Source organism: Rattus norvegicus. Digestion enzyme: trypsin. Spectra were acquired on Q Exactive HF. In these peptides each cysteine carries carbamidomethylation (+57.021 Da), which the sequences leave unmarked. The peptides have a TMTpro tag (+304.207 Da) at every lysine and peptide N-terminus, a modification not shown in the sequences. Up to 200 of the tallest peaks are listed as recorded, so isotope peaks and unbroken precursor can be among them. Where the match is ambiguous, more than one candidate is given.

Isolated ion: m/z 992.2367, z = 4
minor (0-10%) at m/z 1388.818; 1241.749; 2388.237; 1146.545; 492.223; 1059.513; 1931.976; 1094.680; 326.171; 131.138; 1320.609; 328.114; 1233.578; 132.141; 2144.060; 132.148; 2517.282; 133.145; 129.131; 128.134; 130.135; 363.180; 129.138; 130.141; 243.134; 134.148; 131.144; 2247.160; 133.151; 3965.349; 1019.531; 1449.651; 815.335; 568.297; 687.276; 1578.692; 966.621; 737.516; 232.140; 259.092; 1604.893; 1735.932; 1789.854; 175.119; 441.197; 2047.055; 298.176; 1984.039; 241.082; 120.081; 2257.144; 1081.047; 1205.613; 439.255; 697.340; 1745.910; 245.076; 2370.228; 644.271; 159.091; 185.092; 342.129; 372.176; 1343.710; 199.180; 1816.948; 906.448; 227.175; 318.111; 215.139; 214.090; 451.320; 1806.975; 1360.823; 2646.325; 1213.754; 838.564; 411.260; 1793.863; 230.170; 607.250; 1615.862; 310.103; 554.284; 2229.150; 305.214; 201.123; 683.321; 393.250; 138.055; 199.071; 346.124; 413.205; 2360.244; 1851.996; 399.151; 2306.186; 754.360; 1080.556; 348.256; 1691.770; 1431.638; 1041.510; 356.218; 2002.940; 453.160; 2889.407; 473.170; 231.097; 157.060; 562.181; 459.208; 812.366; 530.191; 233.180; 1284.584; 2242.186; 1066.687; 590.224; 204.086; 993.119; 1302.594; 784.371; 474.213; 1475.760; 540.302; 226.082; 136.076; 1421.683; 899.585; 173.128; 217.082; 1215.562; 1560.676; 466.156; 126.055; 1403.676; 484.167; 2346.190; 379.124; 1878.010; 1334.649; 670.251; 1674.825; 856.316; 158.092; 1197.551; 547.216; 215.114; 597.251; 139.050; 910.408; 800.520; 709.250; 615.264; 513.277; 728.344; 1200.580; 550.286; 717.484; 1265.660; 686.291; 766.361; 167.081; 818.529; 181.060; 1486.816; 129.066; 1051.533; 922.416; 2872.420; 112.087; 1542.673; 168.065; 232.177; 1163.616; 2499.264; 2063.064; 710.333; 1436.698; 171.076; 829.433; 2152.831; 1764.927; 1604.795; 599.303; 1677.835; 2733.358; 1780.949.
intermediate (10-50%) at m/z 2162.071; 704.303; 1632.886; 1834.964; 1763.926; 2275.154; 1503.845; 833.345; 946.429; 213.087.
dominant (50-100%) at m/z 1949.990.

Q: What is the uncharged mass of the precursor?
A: In daltons, 3964.918, from (m/z − 1.00728) × 4.

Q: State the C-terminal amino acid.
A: R (arginine).

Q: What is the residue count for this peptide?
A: The peptide has 29 residues.

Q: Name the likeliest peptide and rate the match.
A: KTQQFFDEMADPDLLEESSSLLEPN[Deamidated]EMGR
Posterior probability: 98%

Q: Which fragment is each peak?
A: y1 = 175.119, y2 = 232.140, y3 = 363.180, y4 = 492.223, y5 = 607.250, y6 = 704.303, y7 = 833.345, y8 = 946.429, y9 = 1059.513, y10 = 1146.545, y11 = 1233.578, y12 = 1320.609, y13 = 1449.651, y14 = 1578.692, y15 = 1691.770, b1 = 737.516, b2 = 838.564, b3 = 966.621, b4 = 1094.680, b5 = 1241.749, b6 = 1388.818, b7 = 1503.845, b8 = 1632.886, b9 = 1763.926, b10 = 1834.964, b11 = 1949.990, b12 = 2047.055, b13 = 2162.071, b14 = 2275.154, b15 = 2388.237, b16 = 2517.282, b17 = 2646.325, b18 = 2733.358, y1-NH3 = 158.092, y2-NH3 = 215.114, y4-H2O = 474.213, y5-NH3 = 590.224, y6-H2O = 686.291, y6-NH3 = 687.276, y7-H2O = 815.335, y9-H2O = 1041.510, y11-H2O = 1215.562, y12-H2O = 1302.594, y13-H2O = 1431.638, y14-H2O = 1560.676, b7-NH3 = 1486.816, b8-NH3 = 1615.862, b9-H2O = 1745.910, b10-H2O = 1816.948, b11-H2O = 1931.976, b13-H2O = 2144.060, b14-H2O = 2257.144, b15-H2O = 2370.228, b16-H2O = 2499.264, b20-H2O = 2889.407, b26-NH3²⁺ = 1793.863, a4 = 1066.687, a5 = 1213.754, a6 = 1360.823, a8 = 1604.893, a9 = 1735.932, a10 = 1806.975, a14 = 2247.160, a15 = 2360.244, internal-SL-CO = 173.128, internal-DP-CO = 185.092, internal-ES-H2O = 199.071, internal-LL-CO = 199.180, internal-SL = 201.123, internal-DP = 213.087, internal-LE-CO = 215.139, internal-ES = 217.082, internal-LL = 227.175, internal-EE-CO = 231.097, internal-EE-H2O = 241.082, internal-LE = 243.134, internal-DE = 245.076, internal-EE = 259.092, internal-MAD = 318.111, internal-PDL = 326.171, internal-DPD = 328.114, internal-EPN[Deamidated] = 342.129, internal-EES = 346.124, internal-LLE = 356.218, internal-LEE = 372.176, internal-ADPD = 399.151, internal-PDLL = 439.255, internal-DPDL = 441.197, internal-LEES = 459.208, internal-PN[Deamidated]EM = 473.170, internal-PN[Deamidated]EMG = 530.191, internal-PDLLE = 568.297, internal-PDLLEE = 697.340, immonium R-NH3 = 112.087, immonium F = 120.081, tag ion = 305.214, tag reporter = 128.134, tag reporter = 129.131, tag reporter = 129.138, tag reporter = 130.135, tag reporter = 130.141, tag reporter = 131.138, tag reporter = 131.144, tag reporter = 132.141, tag reporter = 132.148, tag reporter = 133.145, tag reporter = 133.151, tag reporter = 134.148, internal-DP 13C = 214.090, b9 13C = 1764.927